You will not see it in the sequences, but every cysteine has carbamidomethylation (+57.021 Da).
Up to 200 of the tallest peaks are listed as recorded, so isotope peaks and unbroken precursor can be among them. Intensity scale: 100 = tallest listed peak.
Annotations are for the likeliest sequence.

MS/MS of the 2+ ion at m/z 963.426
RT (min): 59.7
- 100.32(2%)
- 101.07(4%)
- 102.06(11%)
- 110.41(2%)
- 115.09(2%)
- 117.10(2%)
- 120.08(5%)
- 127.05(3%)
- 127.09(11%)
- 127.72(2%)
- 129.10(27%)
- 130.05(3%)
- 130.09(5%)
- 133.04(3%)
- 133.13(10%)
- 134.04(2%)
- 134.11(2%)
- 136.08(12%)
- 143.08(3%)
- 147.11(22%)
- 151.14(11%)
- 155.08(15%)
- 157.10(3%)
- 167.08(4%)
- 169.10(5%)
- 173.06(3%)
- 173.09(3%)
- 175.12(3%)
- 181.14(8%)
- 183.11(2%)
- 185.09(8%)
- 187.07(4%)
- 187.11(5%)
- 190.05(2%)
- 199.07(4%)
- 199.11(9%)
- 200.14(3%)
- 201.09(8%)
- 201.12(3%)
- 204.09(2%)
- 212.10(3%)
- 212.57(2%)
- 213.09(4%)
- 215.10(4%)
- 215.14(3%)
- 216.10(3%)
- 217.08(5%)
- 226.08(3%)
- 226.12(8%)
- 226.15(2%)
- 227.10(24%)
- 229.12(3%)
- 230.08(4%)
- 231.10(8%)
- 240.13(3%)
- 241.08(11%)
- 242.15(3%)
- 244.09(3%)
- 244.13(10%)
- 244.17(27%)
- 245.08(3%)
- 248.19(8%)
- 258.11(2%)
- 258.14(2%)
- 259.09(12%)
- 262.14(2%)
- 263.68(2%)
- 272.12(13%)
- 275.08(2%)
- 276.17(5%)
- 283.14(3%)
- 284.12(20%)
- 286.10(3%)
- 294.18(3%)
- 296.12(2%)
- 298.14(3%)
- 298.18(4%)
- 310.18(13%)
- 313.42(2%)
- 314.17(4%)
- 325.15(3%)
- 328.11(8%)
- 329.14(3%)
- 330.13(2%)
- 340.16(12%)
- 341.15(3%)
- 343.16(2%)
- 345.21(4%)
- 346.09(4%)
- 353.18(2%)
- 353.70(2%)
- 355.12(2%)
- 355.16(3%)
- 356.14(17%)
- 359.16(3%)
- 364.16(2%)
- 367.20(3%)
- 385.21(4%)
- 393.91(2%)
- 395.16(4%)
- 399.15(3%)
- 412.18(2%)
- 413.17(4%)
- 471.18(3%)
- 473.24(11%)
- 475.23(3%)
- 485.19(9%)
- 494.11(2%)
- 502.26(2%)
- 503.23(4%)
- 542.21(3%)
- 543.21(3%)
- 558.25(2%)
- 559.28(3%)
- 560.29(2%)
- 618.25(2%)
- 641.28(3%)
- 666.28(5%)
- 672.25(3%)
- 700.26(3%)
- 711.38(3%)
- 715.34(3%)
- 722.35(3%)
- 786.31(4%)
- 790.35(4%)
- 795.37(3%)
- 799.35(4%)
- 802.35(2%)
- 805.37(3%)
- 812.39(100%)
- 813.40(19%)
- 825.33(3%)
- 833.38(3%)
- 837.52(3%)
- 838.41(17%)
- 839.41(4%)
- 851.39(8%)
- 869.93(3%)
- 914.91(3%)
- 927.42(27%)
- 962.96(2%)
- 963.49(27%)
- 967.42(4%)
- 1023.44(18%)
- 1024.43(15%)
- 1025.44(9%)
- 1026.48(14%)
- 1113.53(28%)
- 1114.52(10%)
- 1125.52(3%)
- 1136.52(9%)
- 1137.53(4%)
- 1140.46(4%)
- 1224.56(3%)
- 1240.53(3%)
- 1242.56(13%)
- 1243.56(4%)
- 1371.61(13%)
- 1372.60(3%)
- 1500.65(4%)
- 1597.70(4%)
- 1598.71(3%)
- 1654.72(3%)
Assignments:
* 147.11 = y1 +K
* 310.18 = y2 +Y
* 473.24 = y3 +Y
* 715.34 = y5 +NQ
* 812.39 = y6 +P
* 927.42 = y7 +D
* 1026.48 = y8 +V
* 1113.53 = y9 +S
* 1242.56 = y10 +E
* 1371.61 = y11 +E
* 1500.65 = y12 +E
* 1597.70 = y13 +P
* 799.35 = y13(2+)
* 1654.72 = y14 +G
* 173.06 = b2 +N[+0.9840]G
* 272.12 = b3 +V
* 329.14 = b4 +G
* 129.10 = y1-H2O
* 130.09 = y1-NH3
* 795.37 = y6-NH3
* 1224.56 = y10-H2O
* 790.35 = y13-H2O(2+)
* 244.13 = a3
* 284.12 = int(GPE)
* 340.16 = int(PNQ)
* 356.14 = int(PEE)
* 413.17 = int(GPEE)
* 485.19 = int(PEEE)
* 503.23 = int(PNQY)
* 666.28 = int(PNQYY)
* 101.07 = imm Q
* 102.06 = imm E
* 136.08 = imm Y
* 813.40 = y6 iso1
* 1114.52 = y9 iso1
* 1243.56 = y10 iso1
* 1372.60 = y11 iso1
* 1598.71 = y13 iso1
Leading candidate: N[+0.9840]GVGPEEESVDPNQYYK
Confidence: 0.99
Modifications: deamidation on N1 | Calculated monoisotopic mass: 1924.8327 Da | Explained intensity: 44% | Protein match: Lysine--tRNA ligase (KARS1, Q15046)

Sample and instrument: organism=Homo sapiens. SILAC-labelled resting and IL-2-stimulated (5 min) T lymphocytes were mixed, nuclei isolated, proteins digested, phosphopeptides enriched with TiO2 beads and fractionated; LC-MS/MS on a Q Exactive. Experimental condition: material: T lymphocyte nuclei; extract: TiO2 phosphopeptide enrichment; silac mix: resting vs IL-2 stimulated 5 min. The technique used to fragment the peptides was HCD.